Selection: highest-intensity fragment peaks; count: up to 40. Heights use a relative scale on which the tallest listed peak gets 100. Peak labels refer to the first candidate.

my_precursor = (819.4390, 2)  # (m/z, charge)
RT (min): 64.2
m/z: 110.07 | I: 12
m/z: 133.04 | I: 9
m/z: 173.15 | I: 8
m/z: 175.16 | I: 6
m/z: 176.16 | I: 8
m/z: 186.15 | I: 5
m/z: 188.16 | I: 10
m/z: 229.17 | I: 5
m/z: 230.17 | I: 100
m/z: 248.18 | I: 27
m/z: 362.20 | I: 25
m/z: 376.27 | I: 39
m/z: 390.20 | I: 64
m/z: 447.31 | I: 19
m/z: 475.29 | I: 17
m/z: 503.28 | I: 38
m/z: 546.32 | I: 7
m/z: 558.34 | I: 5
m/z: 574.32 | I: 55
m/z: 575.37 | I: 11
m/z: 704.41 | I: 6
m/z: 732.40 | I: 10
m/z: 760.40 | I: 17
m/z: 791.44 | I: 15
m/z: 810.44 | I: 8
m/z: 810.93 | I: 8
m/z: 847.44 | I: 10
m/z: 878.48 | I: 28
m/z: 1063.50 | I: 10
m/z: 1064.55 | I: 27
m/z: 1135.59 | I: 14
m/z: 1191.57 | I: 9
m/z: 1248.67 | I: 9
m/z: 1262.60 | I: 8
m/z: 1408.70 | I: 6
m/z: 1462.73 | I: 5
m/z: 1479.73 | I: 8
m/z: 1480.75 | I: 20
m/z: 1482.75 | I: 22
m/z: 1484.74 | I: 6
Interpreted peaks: 376.27 (y1), 447.31 (y2), 575.37 (y3), 704.41 (y4), 791.44 (y5), 878.48 (y6), 1064.55 (y7), 1135.59 (y8), 1248.67 (y9), 390.20 (b1), 503.28 (b2), 574.32 (b3), 760.40 (b4), 847.44 (b5), 1063.50 (b7), 1191.57 (b8), 1262.60 (b9), 558.34 (y3-NH3), 362.20 (a1), 475.29 (a2), 546.32 (a3), 732.40 (a4), 810.44 (precursor-H2O++), 810.93 (precursor-NH3++), 133.04 (immonium C(cam)), 230.17 (tag ion)
Peptide call: [TMT6plex]-C[Carbamidomethyl]LAWSSEQAK[TMT6plex] (prob. 0.99)
Modifications: a TMT 6/10/11-plex tag on the N-terminus, carbamidomethylation on C1 and a TMT 6/10/11-plex tag on K10
Formula: C66[13C]8H118N16[15N]2O21S
Error: -0.9 ppm
Explained intensity: 79%
Backbone bonds with an ion: 9 of 9
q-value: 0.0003
From protein: Prothrombin (F2, P00735)
Residues: 235-244
Taxon: Bos taurus
Stretches of unproven order: none

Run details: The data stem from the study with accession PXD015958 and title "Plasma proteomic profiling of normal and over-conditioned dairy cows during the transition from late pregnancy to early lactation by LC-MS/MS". The sample is from Bos taurus. The sample: strain: Holstein; material: blood plasma. The digest was prepared with trypsin. Instrument for these spectra: Q Exactive Plus.